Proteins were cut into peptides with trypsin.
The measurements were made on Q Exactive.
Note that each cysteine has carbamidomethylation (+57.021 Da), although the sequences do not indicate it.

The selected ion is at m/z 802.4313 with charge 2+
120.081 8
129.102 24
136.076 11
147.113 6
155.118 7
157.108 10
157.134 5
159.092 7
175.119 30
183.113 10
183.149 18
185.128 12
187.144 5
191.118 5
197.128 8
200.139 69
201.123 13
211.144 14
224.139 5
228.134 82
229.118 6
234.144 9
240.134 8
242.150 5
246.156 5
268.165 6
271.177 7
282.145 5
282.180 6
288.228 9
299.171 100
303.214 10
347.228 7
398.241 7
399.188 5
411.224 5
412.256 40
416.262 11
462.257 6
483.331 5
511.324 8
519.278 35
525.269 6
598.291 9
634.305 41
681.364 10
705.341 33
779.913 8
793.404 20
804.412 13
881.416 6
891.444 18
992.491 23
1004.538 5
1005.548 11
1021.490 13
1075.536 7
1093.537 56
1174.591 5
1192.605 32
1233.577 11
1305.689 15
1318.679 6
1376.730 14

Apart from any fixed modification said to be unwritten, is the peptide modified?
Reportable modification: yes; deamidation on N11.

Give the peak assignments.
y1 +K 147.11 | y2 +S 234.14 | y3 +L 347.23 | y4 +D 462.26 | y5 +G 519.28 | y6 +N(+0.98) 634.31 | y7 +A 705.34 | y8 +V 804.41 | y9 +S 891.44 | y10 +T 992.49 | y11 +T 1093.54 | y12 +V 1192.61 | y13 +L 1305.69 | y14 +A 1376.73 | b2 +NI 228.13 | b3 +A 299.17 | b4 +L 412.26 | b5 +V 511.32 | y1-H2O 129.10 | y11-H2O 1075.54 | y12-H2O 1174.59 | b3-NH3 282.15 | a2 200.14 | a3 271.18 | a5 483.33 | int IA-CO 157.13 | int VT-H2O 183.11 | int IA 185.13 | int VT 201.12 | int DL 229.12

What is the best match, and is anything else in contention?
{"NIALVTTSVAN(+0.98)GDLSK": "near certain"}

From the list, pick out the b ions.
b2, b3, b4 and b5.

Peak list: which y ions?
y1, y2, y3, y4, y5, y6, y7, y8, y9, y10, y11, y12, y13 and y14.